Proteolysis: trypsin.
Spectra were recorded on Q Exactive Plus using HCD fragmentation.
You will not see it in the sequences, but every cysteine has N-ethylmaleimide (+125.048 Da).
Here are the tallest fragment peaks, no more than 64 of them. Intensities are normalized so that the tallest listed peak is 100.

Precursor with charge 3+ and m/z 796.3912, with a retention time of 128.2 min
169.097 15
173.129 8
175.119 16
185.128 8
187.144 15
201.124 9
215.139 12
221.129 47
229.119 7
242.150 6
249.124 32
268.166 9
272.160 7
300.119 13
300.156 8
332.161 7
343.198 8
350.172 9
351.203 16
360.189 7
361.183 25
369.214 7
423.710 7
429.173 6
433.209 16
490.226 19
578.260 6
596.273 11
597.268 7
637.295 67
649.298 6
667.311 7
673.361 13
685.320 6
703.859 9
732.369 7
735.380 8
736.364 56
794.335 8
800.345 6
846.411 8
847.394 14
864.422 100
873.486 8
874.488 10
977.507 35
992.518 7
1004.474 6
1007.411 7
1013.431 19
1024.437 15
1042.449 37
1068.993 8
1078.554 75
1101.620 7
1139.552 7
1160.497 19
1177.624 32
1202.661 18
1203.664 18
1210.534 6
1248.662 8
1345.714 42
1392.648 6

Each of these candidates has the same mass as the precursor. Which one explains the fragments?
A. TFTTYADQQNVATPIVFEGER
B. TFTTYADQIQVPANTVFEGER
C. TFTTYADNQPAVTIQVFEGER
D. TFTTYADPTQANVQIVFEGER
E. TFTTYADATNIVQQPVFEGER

TFTTYADNQPAVTIQVFEGER, choice C. Count of matched b and y ions: 9 for A, 9 for B, 18 for C, 10 for D and 9 for E.

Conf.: 99%
Peak assignments: y1 (175.12); y3 (361.18); y4 (490.23); y5 (637.30); y6 (736.36); y7 (864.42); y8 (977.51); y9 (1078.55); y10 (1177.62); y11 (1248.66); y12 (1345.71); y12^2 (673.36); b2 (249.12); b3 (350.17); b6 (685.32); b7 (800.35); b9 (1042.45); b11 (1210.53); y7-18 (846.41); y7-17 (847.39); y7-18^2 (423.71); b3-18 (332.16); b4-18 (433.21); b5-18 (596.27); b6-18 (667.31); b9-18 (1024.44); b13-18 (1392.65); a2 (221.13); PA internal (169.10); VT-28 internal (173.13); TI-28 internal (187.14); VT internal (201.12); TI internal (215.14); IQ internal (242.15); PAV internal (268.17); AVT internal (272.16); TIQ internal (343.20); PAVT internal (369.21); ADNQ internal (429.17)